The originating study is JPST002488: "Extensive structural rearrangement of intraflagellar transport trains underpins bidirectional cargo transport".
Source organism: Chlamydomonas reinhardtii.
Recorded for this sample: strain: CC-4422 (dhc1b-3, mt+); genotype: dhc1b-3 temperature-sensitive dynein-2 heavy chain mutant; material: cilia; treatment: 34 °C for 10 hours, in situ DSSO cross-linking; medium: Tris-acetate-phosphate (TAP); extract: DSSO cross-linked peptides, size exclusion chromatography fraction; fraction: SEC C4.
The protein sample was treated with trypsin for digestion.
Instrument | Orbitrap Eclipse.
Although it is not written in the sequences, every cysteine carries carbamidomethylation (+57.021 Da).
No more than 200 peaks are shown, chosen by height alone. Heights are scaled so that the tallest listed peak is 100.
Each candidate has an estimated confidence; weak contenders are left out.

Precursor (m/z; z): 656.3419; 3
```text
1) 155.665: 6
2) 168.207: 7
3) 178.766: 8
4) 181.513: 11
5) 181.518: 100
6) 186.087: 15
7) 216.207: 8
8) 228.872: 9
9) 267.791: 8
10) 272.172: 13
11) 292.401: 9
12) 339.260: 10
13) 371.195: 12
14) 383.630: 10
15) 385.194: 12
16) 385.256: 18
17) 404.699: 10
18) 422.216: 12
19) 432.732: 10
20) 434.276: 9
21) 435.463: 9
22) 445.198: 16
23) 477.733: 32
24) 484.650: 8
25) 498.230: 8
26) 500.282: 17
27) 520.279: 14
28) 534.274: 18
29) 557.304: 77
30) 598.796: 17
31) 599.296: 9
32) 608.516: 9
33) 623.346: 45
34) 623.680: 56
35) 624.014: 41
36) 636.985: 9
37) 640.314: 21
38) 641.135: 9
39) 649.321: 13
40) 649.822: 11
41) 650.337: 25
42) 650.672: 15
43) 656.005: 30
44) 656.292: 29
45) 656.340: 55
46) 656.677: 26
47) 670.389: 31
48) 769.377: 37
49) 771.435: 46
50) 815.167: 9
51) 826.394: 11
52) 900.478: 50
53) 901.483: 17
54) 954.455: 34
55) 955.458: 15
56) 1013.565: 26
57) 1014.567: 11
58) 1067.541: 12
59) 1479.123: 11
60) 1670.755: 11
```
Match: CRQPGGIGQLETLGDLPR
Estimated probability: 99%
PTMs: only the fixed ones
Molecular formula: C82H139N27O27S
Error: -0.8 ppm
Backbone bonds with an ion: 11 of 17
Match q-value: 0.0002
Protein match: Protein-tyrosine sulfotransferase (CHLRE_09g390350v5, A0A2K3DDK1)
Protein's organism: Chlamydomonas reinhardtii
Measured neutral mass: 1966.004 Da
Order taken from the database: C1-Q3, P4-I7, P17-R18
Annotation: {"186.087": "int GQ", "272.172": "y2", "371.195": "int QLE", "385.194": "b7++", "385.256": "y3", "404.699": "b8-H2O++", "445.198": "b3", "477.733": "b9++", "500.282": "y4", "534.274": "b10++", "557.304": "y5", "598.796": "b11++", "599.296": "b11++ iso1", "640.314": "b12-H2O++", "649.321": "b12++", "649.822": "b12++ iso1", "650.337": "prec-H2O+++", "650.672": "prec-H2O+++ iso1", "656.340": "prec+++", "656.677": "prec+++ iso1", "670.389": "y6", "769.377": "b7", "771.435": "y7", "826.394": "b8", "900.478": "y8", "901.483": "y8 iso1", "954.455": "b9", "955.458": "b9 iso1", "1013.565": "y9", "1014.567": "y9 iso1", "1067.541": "b10"}